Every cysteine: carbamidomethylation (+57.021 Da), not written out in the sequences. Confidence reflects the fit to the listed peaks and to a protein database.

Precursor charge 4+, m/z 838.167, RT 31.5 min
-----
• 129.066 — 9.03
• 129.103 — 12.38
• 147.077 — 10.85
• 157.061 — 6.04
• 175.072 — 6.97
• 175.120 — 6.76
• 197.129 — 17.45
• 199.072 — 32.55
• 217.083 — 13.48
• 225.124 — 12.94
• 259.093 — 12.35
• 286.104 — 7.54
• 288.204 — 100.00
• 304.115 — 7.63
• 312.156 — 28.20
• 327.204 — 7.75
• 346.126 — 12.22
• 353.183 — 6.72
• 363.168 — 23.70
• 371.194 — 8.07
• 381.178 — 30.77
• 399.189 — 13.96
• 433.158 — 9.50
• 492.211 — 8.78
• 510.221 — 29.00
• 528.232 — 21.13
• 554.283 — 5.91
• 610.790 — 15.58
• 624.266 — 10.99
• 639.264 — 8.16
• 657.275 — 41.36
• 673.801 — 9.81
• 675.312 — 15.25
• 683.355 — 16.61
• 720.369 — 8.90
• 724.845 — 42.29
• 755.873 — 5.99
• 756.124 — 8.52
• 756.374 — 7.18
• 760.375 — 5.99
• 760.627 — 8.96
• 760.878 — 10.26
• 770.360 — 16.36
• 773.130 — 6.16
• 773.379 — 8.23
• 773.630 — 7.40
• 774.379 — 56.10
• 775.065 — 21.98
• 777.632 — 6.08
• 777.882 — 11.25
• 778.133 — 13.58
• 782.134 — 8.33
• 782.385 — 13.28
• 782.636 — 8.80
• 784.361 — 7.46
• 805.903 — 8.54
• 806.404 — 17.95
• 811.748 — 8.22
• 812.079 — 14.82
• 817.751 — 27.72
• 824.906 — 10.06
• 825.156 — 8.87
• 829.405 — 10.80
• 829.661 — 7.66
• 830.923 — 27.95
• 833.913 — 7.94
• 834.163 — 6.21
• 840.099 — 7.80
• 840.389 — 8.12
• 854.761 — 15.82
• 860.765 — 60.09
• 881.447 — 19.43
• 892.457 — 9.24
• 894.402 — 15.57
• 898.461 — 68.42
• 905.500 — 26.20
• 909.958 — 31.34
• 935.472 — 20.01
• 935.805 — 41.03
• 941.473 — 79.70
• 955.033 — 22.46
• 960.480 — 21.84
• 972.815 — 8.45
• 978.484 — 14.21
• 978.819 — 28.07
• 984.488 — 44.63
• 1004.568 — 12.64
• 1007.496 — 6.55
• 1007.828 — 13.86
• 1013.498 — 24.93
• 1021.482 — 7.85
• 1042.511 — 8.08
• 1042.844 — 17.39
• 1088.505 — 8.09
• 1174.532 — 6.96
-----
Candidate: (-17.03)-QLSSEELEQFQKTGTIVVEGHELHDEDIR - very high
Modified residues: cyclisation to pyroglutamate on the N-terminus
Theoretical neutral mass: 3348.6110 Da
Bond coverage: 21 of 28
Taxon: Homo sapiens
Observed mass: 3348.639 Da
Identified fragments: 288.20 (y2); 941.47 (y24+++); 898.46 (y23+++); 860.77 (y22+++); 774.38 (y13++); 984.49 (y25+++); 724.85 (y12++); 657.28 (b6); 199.07 (internal SE-H2O); 909.96 (y16++); 381.18 (b4-H2O); 510.22 (b5-H2O); 312.16 (b3); 830.92 (y14++); 817.75 (y21+++); 1013.50 (y26+++); 775.07 (y20+++); 960.48 (y17++); 528.23 (b5); 881.45 (y15++); 197.13 (a2); 1042.84 (y27+++ M+1); 683.36 (y18+++); 770.36 (b7); 610.79 (y10++); 675.31 (y11++); 399.19 (b4); 217.08 (internal SE); 782.39 (y27++++ M+1); 225.12 (b2); 259.09 (internal EE); 346.13 (internal SEE); 147.08 (internal SS-CO); 760.88 (y26++++ M+2); 433.16 (internal SSEE); 760.63 (y26++++ M+1); 782.64 (y27++++ M+2); 782.13 (y27++++); 639.26 (b6-H2O); 1042.51 (y27+++); 371.19 (a4); 833.91 (precursor-NH3++++); 1021.48 (b27+++); 304.12 (internal SSE); 286.10 (internal SSE-H2O); 784.36 (y6); 175.07 (internal SS); 1174.53 (b10); 175.12 (y1); 834.16 (precursor-NH3++++ M+1); 157.06 (internal SS-H2O); 760.38 (y26++++); 554.28 (y14+++)

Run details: Sample: Homo sapiens. Sample conditions: clinical group: histologically normal; time: fetal; material: ovary; extract: basic reversed-phase peptide fractionation; method: basic reversed-phase fractionation, LTQ Orbitrap Velos; fraction: 08. Protein digestion was performed with trypsin. The peptide ions were fragmented by HCD.